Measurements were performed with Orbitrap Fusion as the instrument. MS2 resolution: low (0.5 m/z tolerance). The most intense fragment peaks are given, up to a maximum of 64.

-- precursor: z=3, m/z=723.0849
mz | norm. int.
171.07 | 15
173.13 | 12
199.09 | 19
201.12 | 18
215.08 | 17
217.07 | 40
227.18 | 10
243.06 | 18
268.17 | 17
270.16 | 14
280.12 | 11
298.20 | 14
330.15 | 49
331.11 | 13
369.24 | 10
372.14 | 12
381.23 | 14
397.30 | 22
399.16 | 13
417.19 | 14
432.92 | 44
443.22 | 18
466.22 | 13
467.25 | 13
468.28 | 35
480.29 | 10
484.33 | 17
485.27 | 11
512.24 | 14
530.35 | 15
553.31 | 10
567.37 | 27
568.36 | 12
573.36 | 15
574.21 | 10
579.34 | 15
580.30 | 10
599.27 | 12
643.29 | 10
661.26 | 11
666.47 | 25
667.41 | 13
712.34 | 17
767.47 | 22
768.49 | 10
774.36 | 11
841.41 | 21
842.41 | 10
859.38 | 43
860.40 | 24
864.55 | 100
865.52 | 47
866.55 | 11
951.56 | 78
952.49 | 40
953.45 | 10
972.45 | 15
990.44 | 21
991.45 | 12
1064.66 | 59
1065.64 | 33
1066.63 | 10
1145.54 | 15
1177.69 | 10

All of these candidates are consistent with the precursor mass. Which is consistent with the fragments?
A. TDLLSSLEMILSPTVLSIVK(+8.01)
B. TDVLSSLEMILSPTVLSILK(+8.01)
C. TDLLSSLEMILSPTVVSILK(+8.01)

(C)

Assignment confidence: very high, 99%
Marked peaks:
* 268.17 = y2
* 381.23 = y3
* 468.28 = y4
* 567.37 = y5
* 666.47 = y6
* 767.47 = y7
* 864.55 = y8
* 432.92 = y8(2+)
* 951.56 = y9
* 1064.66 = y10
* 1177.69 = y11
* 217.07 = b2
* 330.15 = b3
* 443.22 = b4
* 530.35 = b5
* 859.38 = b8
* 990.44 = b9
* 199.09 = b2-H2O
* 512.24 = b5-H2O
* 599.27 = b6-H2O
* 712.34 = b7-H2O
* 972.45 = b9-H2O
* 643.29 = b12-H2O(2+)
* 841.41 = b8-H2O or b16-H2O(2+)
* 568.36 = y5 isotope
* 667.41 = y6 isotope
* 768.49 = y7 isotope
* 860.40 = b8 isotope
* 865.52 = y8 isotope
* 952.49 = y9 isotope
* 991.45 = b9 isotope
* 1065.64 = y10 isotope